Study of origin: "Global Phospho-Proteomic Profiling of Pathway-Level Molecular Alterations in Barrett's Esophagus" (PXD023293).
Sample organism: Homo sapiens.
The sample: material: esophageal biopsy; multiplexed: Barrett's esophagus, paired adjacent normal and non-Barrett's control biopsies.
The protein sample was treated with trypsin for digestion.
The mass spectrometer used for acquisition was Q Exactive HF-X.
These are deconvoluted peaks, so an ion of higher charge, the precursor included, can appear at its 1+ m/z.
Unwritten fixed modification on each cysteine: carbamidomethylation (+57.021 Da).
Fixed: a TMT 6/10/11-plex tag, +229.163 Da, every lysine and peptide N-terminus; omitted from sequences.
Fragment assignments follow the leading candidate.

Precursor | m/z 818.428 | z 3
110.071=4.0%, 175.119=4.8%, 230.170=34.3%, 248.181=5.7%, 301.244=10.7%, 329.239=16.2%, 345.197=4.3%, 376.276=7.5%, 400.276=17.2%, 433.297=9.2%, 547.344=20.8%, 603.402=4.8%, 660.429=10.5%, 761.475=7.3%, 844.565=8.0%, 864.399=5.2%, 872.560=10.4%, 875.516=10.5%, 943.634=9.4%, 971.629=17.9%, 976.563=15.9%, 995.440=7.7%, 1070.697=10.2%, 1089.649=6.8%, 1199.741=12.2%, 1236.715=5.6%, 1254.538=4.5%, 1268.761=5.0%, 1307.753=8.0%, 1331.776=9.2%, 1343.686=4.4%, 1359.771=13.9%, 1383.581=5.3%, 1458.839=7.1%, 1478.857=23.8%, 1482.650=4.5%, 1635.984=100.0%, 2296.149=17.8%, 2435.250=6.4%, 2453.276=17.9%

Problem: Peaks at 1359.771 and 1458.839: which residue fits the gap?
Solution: The gap is 99.068, which matches valine (V), residue mass 99.068.

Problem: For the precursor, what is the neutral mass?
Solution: The neutral mass is 2452.262 Da, from (m/z − 1.00728) × 3.

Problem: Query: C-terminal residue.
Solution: Arginine, symbol R.

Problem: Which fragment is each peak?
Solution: 175.119 = y1; 864.399 = y7; 995.440 = y8; 1254.538 = y10; 1383.581 = y11; 1482.650 = y12; 345.197 = b1; 872.560 = b4; 971.629 = b5; 1070.697 = b6; 1199.741 = b7; 1359.771 = b8; 1458.839 = b9; 844.565 = a4; 943.634 = a5; 1331.776 = a8; 2453.276 = precursor; 230.170 = whole tag

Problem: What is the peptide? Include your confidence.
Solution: DGKLVVECVMNNVTCTR - near certain

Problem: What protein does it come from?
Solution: Fatty acid-binding protein 5 (FABP5, Q01469), residues 113 to 129.